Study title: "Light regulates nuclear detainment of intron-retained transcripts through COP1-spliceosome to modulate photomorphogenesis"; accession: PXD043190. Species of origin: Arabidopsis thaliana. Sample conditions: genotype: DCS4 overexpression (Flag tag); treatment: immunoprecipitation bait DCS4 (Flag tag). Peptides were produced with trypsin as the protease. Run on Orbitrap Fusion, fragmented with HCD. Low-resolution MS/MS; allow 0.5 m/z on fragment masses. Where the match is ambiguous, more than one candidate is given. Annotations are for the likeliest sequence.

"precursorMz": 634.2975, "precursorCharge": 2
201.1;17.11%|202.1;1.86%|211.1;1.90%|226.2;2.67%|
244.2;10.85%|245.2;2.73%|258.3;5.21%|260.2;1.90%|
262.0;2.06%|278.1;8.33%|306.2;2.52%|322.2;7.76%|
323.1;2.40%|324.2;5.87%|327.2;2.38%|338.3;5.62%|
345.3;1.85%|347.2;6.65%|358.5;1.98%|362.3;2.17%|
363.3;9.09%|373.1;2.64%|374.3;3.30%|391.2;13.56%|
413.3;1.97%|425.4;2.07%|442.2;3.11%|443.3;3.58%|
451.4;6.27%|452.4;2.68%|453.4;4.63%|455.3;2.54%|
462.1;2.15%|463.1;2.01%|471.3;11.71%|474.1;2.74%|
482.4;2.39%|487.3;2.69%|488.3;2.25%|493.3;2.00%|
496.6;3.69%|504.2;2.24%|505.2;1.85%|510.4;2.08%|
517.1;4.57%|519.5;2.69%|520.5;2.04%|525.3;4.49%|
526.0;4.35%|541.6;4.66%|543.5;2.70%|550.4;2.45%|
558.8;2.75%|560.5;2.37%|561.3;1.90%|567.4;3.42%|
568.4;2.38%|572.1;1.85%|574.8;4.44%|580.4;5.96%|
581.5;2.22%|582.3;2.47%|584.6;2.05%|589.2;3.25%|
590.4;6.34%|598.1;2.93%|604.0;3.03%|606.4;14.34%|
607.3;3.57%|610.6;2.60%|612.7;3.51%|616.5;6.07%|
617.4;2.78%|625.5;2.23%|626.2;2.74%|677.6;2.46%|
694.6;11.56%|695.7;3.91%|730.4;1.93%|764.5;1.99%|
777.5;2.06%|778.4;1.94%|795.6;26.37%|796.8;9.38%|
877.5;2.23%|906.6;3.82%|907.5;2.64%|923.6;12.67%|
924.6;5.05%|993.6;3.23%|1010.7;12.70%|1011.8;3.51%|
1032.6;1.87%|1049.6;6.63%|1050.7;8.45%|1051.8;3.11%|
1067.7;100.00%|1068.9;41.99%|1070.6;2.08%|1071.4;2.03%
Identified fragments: {"y2 +FR": 322.2, "y3 +E": 451.4, "y4 +E": 580.4, "y5 +N": 694.6, "y6 +T": 795.6, "y7 +Q": 923.6, "y8 +S": 1010.7, "y9 +G": 1067.7, "b2 +TV": 201.1, "b3 +G": 258.3, "b4 +S": 345.3, "y6-H2O": 777.5, "y9-H2O": 1049.6, "y9-NH3": 1050.7, "b5-H2O": 455.3, "y4 isotope": 581.5, "y5 isotope": 695.7, "y7 isotope": 924.6, "y8 isotope": 1011.8, "y9-NH3 isotope": 1051.8, "y9 isotope": 1068.9}
Peptide call: TVGSQTNEEFR
Probability correct: 99%
Modifications: none | Molecular formula: C52H82N16O21 | Error: -2.8 ppm | Measured neutral mass: 1266.580 Da